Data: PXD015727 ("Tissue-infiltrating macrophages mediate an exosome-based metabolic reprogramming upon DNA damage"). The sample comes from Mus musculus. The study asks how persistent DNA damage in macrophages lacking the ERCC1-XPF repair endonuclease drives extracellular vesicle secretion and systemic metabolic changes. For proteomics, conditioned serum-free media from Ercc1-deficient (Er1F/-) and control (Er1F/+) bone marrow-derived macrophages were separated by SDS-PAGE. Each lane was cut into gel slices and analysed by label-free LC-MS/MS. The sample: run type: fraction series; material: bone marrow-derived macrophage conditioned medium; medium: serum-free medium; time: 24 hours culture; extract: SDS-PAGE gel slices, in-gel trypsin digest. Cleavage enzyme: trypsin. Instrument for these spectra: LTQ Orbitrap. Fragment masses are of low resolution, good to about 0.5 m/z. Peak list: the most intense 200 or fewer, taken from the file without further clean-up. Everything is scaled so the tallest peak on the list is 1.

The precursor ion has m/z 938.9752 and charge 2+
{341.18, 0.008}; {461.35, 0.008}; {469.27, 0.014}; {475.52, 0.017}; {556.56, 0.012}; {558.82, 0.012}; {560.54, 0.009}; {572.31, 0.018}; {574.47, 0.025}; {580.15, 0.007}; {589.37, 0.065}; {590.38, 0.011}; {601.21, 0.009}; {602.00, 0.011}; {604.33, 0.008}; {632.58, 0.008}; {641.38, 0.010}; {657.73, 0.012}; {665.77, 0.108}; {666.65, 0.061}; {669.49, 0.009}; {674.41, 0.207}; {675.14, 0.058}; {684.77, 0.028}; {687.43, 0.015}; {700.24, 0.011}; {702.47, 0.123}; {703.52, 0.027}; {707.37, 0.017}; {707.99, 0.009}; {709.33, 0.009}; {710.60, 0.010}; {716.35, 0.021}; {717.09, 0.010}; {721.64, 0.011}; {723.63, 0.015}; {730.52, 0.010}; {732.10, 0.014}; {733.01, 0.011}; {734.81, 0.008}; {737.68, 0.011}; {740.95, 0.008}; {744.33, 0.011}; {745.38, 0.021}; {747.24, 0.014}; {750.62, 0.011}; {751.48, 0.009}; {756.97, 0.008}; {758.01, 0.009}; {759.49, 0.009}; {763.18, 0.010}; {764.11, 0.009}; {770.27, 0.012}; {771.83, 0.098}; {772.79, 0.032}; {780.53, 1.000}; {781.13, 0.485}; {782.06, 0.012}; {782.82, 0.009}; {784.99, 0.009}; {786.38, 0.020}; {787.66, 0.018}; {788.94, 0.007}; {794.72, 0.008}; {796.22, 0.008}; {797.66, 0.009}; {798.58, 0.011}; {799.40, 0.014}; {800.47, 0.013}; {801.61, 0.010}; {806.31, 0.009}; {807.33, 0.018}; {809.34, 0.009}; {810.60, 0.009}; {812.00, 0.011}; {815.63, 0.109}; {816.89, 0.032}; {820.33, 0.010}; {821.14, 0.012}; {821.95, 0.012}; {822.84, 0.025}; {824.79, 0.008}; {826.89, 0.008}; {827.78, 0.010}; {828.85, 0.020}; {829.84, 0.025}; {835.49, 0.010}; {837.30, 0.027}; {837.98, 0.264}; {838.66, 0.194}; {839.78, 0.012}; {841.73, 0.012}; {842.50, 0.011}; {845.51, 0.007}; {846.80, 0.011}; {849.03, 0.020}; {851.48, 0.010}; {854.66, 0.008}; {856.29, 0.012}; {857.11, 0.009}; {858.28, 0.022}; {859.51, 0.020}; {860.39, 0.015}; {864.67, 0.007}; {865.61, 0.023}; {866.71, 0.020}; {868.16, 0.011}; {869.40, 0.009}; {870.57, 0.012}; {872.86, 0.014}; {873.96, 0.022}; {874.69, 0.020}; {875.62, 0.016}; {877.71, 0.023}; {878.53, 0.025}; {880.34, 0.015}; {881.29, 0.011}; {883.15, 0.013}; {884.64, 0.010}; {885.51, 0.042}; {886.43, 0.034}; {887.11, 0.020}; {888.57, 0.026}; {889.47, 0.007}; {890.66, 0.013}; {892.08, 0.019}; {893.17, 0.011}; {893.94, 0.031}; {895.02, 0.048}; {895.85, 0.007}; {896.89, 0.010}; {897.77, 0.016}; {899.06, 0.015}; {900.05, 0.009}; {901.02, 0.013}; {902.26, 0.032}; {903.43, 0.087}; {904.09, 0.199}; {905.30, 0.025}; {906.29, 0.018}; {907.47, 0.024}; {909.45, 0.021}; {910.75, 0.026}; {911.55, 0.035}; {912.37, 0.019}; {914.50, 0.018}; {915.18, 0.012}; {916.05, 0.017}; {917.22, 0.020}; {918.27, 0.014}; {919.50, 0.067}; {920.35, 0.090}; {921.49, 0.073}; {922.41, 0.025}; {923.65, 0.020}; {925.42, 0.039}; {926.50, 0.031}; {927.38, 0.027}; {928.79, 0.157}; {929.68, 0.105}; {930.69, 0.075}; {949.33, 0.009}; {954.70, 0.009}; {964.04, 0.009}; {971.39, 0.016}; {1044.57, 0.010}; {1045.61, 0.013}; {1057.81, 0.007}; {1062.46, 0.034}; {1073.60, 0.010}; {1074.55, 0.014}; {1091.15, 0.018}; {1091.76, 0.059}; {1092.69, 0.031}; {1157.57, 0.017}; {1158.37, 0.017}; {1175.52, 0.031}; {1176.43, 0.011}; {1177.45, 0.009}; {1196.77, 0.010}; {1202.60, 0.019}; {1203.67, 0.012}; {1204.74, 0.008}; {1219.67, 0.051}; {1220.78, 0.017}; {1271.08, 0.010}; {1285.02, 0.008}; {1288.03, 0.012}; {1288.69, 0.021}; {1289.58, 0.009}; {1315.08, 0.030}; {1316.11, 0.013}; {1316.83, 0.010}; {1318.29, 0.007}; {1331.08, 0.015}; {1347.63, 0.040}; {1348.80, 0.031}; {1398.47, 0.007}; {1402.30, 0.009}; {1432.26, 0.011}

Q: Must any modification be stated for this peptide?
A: No.

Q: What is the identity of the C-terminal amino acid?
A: Lysine, symbol K.

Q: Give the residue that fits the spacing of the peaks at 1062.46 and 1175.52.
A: With a residue mass of 113.08, leucine or isoleucine (L/I) matches the gap of 113.06.

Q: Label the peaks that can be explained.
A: 589.37 y5 | 702.47 y6 +L | 815.63 y7 +I | 928.79 y8 +L | 1091.76 y9 +Y | 1219.67 y10 +Q | 674.41 y11++ +Q | 780.53 y13++ +PD | 837.98 y14++ +D | 1062.46 b9 | 1175.52 b10 +I | 1288.69 b11 +L | 910.75 y8-H2O | 911.55 y8-NH3 | 665.77 y11-H2O++ | 590.38 y5 isotope | 703.52 y6 isotope | 912.37 y8-NH3 isotope | 929.68 y8 isotope | 1092.69 y9 isotope | 1176.43 b10 isotope | 1220.78 y10 isotope | 1289.58 b11 isotope

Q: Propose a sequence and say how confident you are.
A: SDDPDQQYLILNTARK
Estimated probability: 0.99
Also possible: n/a

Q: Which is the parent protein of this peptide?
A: Vacuolar protein sorting-associated protein 35 (Vps35, Q9EQH3), residues 500 to 515.

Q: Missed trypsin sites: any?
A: Yes, 1; the enzyme did not cut after R15.

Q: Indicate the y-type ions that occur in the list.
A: y5, y6, y7, y8, y9, y10, y11, y13 and y14.